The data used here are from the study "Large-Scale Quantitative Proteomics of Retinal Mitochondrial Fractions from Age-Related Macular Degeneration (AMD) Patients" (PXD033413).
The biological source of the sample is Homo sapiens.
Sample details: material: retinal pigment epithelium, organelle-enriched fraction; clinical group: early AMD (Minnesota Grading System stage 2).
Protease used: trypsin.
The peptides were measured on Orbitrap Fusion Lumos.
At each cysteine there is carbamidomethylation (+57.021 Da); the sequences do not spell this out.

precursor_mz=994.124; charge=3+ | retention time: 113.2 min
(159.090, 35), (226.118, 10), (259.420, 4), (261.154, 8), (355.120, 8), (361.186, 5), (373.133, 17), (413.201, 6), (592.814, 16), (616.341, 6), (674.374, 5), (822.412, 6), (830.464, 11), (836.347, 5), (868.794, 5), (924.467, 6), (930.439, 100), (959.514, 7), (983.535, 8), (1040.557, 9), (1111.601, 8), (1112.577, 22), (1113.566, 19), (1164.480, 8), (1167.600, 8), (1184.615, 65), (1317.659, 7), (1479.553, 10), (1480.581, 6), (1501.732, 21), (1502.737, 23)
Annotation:
159.090: imm(W)
261.154: y2
592.814: y10^2
616.341: y5
830.464: y7
836.347: b8
959.514: y8
1164.480: b11
1167.600: y10-NH3
1184.615: y10
1479.553: b14-H2O
1480.581: b14-NH3
Proposed sequence: VEM[Oxidation]GTSSQNDVDMSWIPQETLNQINK
Posterior probability: 0.80
Could also be: VEMGTSSQNDVDM[Oxidation]SWIPQETLNQINK, probability 0.05
Too few site-determining ions to place the modification firmly.
Protein match: Translocon-associated protein subunit alpha (SSR1, P43307); Location: 241-266; Observed mass: 2979.350 Da